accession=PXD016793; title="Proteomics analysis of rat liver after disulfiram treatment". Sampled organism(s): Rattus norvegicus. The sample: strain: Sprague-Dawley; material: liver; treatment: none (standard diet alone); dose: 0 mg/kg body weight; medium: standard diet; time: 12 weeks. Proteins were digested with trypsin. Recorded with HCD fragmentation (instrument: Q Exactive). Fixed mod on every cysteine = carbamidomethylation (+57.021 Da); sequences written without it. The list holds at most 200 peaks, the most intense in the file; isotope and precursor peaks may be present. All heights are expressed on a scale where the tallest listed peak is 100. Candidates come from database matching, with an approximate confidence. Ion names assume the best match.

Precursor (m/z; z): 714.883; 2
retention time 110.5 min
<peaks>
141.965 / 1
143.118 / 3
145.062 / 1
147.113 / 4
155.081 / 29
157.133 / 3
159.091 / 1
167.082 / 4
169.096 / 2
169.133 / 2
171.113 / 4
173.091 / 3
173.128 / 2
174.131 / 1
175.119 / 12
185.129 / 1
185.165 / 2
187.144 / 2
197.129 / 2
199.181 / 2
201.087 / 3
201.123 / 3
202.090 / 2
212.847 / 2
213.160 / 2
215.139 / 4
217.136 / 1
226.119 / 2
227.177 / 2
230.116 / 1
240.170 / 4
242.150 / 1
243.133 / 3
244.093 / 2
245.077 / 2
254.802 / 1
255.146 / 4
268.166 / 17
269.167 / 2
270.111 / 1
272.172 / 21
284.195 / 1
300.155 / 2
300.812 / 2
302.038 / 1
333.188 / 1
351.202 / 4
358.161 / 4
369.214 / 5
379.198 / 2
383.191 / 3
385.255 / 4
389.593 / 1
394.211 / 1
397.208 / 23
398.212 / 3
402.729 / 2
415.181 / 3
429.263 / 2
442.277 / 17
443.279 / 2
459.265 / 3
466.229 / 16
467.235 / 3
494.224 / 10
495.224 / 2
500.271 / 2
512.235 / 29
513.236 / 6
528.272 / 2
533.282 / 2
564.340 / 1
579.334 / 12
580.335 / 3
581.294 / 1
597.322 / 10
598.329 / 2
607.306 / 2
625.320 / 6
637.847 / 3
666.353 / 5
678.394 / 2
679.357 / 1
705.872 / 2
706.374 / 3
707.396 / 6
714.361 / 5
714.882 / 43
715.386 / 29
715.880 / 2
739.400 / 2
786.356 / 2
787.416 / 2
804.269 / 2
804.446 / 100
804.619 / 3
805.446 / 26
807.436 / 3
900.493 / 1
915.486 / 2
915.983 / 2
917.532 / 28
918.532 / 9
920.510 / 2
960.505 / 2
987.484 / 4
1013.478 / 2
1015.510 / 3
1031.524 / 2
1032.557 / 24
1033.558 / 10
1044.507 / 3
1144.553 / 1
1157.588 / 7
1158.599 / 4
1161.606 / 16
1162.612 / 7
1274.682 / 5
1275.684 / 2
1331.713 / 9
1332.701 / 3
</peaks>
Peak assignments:
175.119 → y1 +R
272.172 → y2 +P
385.255 → y3 +L
442.277 → y4 +G
579.334 → y5 +H
707.396 → y6 +Q
804.446 → y7 +P
402.729 → y7^2+
917.532 → y8 +L
459.265 → y8^2+
1032.557 → y9 +D
1161.606 → y10 +E
1274.682 → y11 +L
637.847 → y11^2+
1331.713 → y12 +G
666.353 → y12^2+
155.081 → b2 +PG
268.166 → b3 +L
397.208 → b4 +E
512.235 → b5 +D
625.320 → b6 +L
987.484 → b9 +PQH
1044.507 → b10 +G
1157.588 → b11 +L
255.146 → y2-17
787.416 → y7-17
394.211 → y7-17^2+
900.493 → y8-17
379.198 → b4-18
494.224 → b5-18
607.306 → b6-18
240.170 → a3
369.214 → a4
597.322 → a6
705.872 → prec-18^2+
706.374 → prec-17^2+
714.882 → prec^2+
143.118 → internal GL-28
171.113 → internal GL
215.139 → internal LE-28
226.119 → internal PQ
243.133 → internal LE
245.077 → internal ED
300.155 → internal GLE
358.161 → internal LED
415.181 → internal GLED
533.282 → internal PQHGL
269.167 → b3 M+1
398.212 → b4 M+1
443.279 → y4 M+1
495.224 → b5-18 M+1
513.236 → b5 M+1
580.335 → y5 M+1
598.329 → a6 M+1
715.386 → prec^2+ M+1
805.446 → y7 M+1
918.532 → y8 M+1
1033.558 → y9 M+1
1158.599 → b11 M+1
1162.612 → y10 M+1
1275.684 → y11 M+1
Possible identities:
1. PGLEDLPQHGLPR, confident
PTMs: none | Calculated mass: 1427.7521 Da | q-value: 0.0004 | Protein match: Fatty acid synthase (Fasn, P12785) | Protein positions: 1163-1175 | Precursor neutral mass: 1427.751 Da